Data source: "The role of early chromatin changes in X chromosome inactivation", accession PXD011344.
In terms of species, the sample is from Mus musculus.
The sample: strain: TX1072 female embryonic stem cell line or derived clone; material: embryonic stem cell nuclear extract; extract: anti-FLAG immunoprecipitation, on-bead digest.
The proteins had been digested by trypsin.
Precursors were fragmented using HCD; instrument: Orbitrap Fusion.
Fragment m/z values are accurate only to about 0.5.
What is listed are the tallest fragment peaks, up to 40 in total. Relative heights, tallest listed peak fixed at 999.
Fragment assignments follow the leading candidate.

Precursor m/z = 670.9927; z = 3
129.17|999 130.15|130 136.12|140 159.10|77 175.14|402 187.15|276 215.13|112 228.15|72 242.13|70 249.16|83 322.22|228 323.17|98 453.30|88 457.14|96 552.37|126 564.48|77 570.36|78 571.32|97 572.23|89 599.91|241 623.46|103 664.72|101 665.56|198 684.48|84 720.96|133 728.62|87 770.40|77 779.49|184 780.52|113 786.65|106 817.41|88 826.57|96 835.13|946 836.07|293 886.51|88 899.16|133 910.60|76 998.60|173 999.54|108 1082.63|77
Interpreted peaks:
y1 +R	175.14
y2 +F	322.22
y3 +M	453.30
y4 +V	552.37
y6 +NL	779.49
y13²⁺	786.65
y14²⁺ +P	835.13
y15²⁺ +K	899.16
y15³⁺	599.91
b2 +DV	215.13
b6	684.48
a2	187.15
y6+i	780.52
Best hit: DVKPDEDMSSKNLVMFR
Confidence in the match: 0.99
Modifications: none
Chemical formula: C85H139N23O29S2
Theoretical neutral mass: 2009.9550 Da
Precursor error: +0.6 ppm
Matched intensity: 44%
Bond coverage: 9 of 16
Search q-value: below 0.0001
Precursor neutral mass: 2009.956 Da
Stretches of unproven order: D1-V2, D5-E6, D7-K11, N12-L13